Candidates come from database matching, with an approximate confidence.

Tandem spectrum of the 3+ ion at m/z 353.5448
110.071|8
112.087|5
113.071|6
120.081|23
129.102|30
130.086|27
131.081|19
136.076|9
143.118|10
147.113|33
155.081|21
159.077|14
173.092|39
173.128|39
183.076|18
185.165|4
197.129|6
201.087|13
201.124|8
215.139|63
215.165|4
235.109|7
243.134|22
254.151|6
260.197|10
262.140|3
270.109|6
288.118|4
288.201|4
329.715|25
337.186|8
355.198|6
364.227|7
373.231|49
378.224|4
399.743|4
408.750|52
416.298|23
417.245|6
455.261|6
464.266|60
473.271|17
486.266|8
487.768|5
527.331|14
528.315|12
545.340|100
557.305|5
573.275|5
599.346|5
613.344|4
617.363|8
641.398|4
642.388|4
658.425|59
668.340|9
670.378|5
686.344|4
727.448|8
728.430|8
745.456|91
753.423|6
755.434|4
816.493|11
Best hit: LEASIERIK
Conf.: confident
Other candidates: none found
Calculated monoisotopic mass: 1057.6132 Da | Mass error: -0.6 ppm | Intensity explained: 82% | Backbone bonds with an ion: 8 of 8 | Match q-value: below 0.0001 | Measured neutral mass: 1057.613 Da
Ion assignments: 112.087 [immonium R-NH3], 129.102 [y1-H2O], 130.086 [y1-NH3], 131.081 [int(AS-CO)], 147.113 [y1], 159.077 [int(AS)], 173.092 [int(EA-CO)], 173.128 [int(SI-CO)], 183.076 [int(EA-H2O)], 201.087 [int(EA)], 201.124 [int(SI)], 215.139 [a2], 243.134 [b2], 260.197 [y2], 270.109 [int(EAS-H2O)], 288.118 [int(EAS)], 329.715 [y5²⁺], 364.227 [y6-H2O²⁺], 373.231 [y6²⁺], 399.743 [y7-H2O²⁺], 408.750 [y7²⁺], 416.298 [y3], 464.266 [y8-H2O²⁺], 473.271 [y8²⁺], 486.266 [int(SIER)], 527.331 [y4-H2O], 528.315 [y4-NH3], 545.340 [y4], 641.398 [y5-NH3], 658.425 [y5], 727.448 [y6-H2O], 728.430 [y6-NH3], 745.456 [y6], 816.493 [y7]

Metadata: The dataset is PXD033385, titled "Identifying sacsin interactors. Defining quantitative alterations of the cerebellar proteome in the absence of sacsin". Organisms in this study: Homo sapiens and Mus musculus. Experimental condition: strain: C57BL/6; material: cerebellum; genotype: wild type; extract: whole tissue lysate (8 M urea); method: Orbitrap Exploris 480. The enzyme used for digestion was trypsin. Fragmentation type: HCD.